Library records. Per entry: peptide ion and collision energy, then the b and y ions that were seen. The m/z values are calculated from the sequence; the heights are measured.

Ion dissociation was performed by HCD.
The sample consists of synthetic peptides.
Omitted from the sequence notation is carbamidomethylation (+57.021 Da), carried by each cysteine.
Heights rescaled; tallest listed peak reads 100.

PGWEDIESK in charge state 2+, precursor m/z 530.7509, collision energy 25
963.4418;90.5 [y8]
906.4203;52.9 [y7]
827.3570;41.4 [b7]
720.3410;58.1 [y6]
698.3144;12.2 [b6]
591.2985;26.2 [y5]
585.2303;41.6 [b5]
476.2715;40.4 [y4]
470.2034;21.6 [b4]
453.7138;18.6 [y7 2+]
363.1874;14.1 [y3]
341.1608;24.4 [b3]
234.1448;100.0 [y2]
155.0815;70.3 [b2]
147.1128;38.0 [y1]

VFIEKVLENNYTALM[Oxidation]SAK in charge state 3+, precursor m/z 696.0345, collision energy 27
1186.6466;10.5 [b10]
1014.4924;6.8 [y9]
994.0139;21.5 [y17 2+]
920.4797;71.0 [y16 2+]
900.4495;27.4 [y8]
863.9376;28.0 [y15 2+]
799.4163;14.3 [y14 2+]
737.3862;100.0 [y7]
716.4341;10.7 [b6]
675.3586;14.2 [b11 2+]
636.3385;54.1 [y6]
617.3657;8.4 [b5]
593.8270;18.5 [b10 2+]
565.3014;15.0 [y5]
489.2708;5.9 [b4]
452.2173;12.6 [y4]
450.7284;5.6 [y8 2+]
360.2282;6.2 [b3]
305.1819;7.4 [y3]
247.1441;79.1 [b2]
147.1128;10.5 [y1]

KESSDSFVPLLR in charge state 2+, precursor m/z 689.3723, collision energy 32
1249.6423;53.0 [y11]
1203.6256;2.3 [b11]
1120.5997;100.0 [y10]
1090.5415;3.2 [b10]
1033.5676;25.4 [y9]
977.4575;0.5 [b9]
946.5356;21.9 [y8]
880.4047;14.9 [b8]
831.5087;56.5 [y7]
781.3363;6.5 [b7]
744.4767;18.7 [y6]
634.2679;3.9 [b6]
625.3248;0.4 [y11 2+]
597.4083;18.9 [y5]
547.2358;16.6 [b5]
498.3398;75.7 [y4]
489.2324;0.4 [b9 2+]
440.7060;0.4 [b8 2+]
432.2089;2.6 [b4]
401.2871;2.7 [y3]
345.1768;8.9 [b3]
288.2030;3.6 [y2]
258.1448;16.8 [b2]
175.1190;23.1 [y1]

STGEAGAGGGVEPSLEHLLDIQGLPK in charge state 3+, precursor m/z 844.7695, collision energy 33
1559.8792;28.3 [y14]
1262.7103;7.6 [y11]
1172.6108;7.9 [y24 2+]
1133.6677;19.2 [y10]
1079.5787;19.1 [y22 2+]
1044.0602;33.8 [y21 2+]
1015.5495;16.4 [y20 2+]
996.6088;8.1 [y9]
980.0309;48.9 [y19 2+]
951.5202;17.8 [y18 2+]
923.0095;14.7 [y17 2+]
894.4987;5.8 [y16 2+]
883.5247;18.4 [y8]
844.9645;52.0 [y15 2+]
780.4432;75.4 [y14 2+]
770.4407;16.2 [y7]
655.4138;17.7 [y6]
574.2467;8.1 [b7]
567.3375;6.5 [y10 2+]
542.3297;6.8 [y5]
446.1881;6.3 [b5]
414.2711;14.3 [y4]
375.1510;9.0 [b4]
244.1656;100.0 [y2]
189.0870;14.9 [b2]
147.1128;17.1 [y1]

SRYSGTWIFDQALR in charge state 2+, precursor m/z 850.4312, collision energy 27
1525.7434;7.3 [b13]
1456.7219;6.9 [y12]
1412.6593;4.8 [b12]
1293.6586;4.9 [y11]
1213.5636;66.9 [b10]
1206.6266;4.1 [y10]
1149.6051;1.8 [y9]
1048.5575;2.5 [y8]
951.4683;5.1 [b8]
862.4781;7.2 [y7]
838.3842;6.3 [b7]
749.3940;10.8 [y6]
706.8333;4.7 [b12 2+]
652.3049;2.5 [b6]
602.3256;4.6 [y5]
487.2987;100.0 [y4]
244.1404;6.6 [b2]
175.1190;22.6 [y1]

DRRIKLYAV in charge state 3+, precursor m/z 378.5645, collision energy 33
541.3205;23.3 [b4]
508.8036;54.0 [b8 2+]
473.2851;66.6 [b7 2+]
428.2365;5.9 [b3]
391.7534;25.7 [b6 2+]
335.2114;45.0 [b5 2+]
214.6219;17.3 [b3 2+]
189.1234;29.5 [y2]
118.0863;100.0 [y1]

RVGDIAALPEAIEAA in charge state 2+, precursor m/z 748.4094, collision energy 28
1335.7267;5.0 [b13]
1206.6841;20.5 [b12]
1093.6000;37.6 [b11]
1022.5629;12.3 [b10]
884.4724;0.5 [y9]
813.4352;3.3 [y8]
796.4676;100.0 [b8]
703.8856;3.4 [b14 2+]
700.3512;21.7 [y7]
683.3835;17.4 [b7]
668.3670;17.9 [b13 2+]
612.3464;8.8 [b6]
603.8457;25.8 [b12 2+]
547.3036;72.4 [b11 2+]
511.7851;23.5 [b10 2+]
474.2558;1.4 [y5]
447.2638;3.1 [b9 2+]
428.2252;3.3 [b4]
403.2187;3.0 [y4]
398.7374;7.1 [b8 2+]
342.1954;1.3 [b7 2+]
290.1347;8.6 [y3]
161.0921;7.8 [y2]

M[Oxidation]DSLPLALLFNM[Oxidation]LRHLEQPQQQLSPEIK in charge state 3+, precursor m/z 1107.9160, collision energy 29
1531.7755;8.6 [b26 2+]
1430.2811;55.2 [y24 2+]
1424.7380;8.2 [y12]
1295.6954;7.4 [y11]
1289.6941;14.7 [y21 2+]
1233.1521;9.5 [y20 2+]
1176.6101;11.4 [y19 2+]
1167.6368;36.6 [y10]
949.5050;7.6 [b16 2+]
857.4437;7.7 [b8]
744.3597;9.8 [b7]
573.3243;16.7 [y5]
486.2922;42.3 [y4]
463.1857;25.7 [b4]
350.1017;81.5 [b3]
263.0696;100.0 [b2]
260.1969;15.4 [y2]
147.1128;10.7 [y1]

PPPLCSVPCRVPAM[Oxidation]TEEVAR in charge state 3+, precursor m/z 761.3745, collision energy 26
1093.0317;15.1 [y19 2+]
1054.5023;5.9 [b19 2+]
1044.5054;100.0 [y18 2+]
1019.4826;5.7 [y9]
995.9790;6.2 [y17 2+]
969.4495;5.8 [b17 2+]
939.4370;30.7 [y16 2+]
859.4216;17.0 [y15 2+]
766.3714;66.1 [y13 2+]
751.3807;10.7 [b7]
565.2803;3.5 [b5]
510.2449;6.1 [y9 2+]
195.1128;23.4 [b2]
175.1190;6.4 [y1]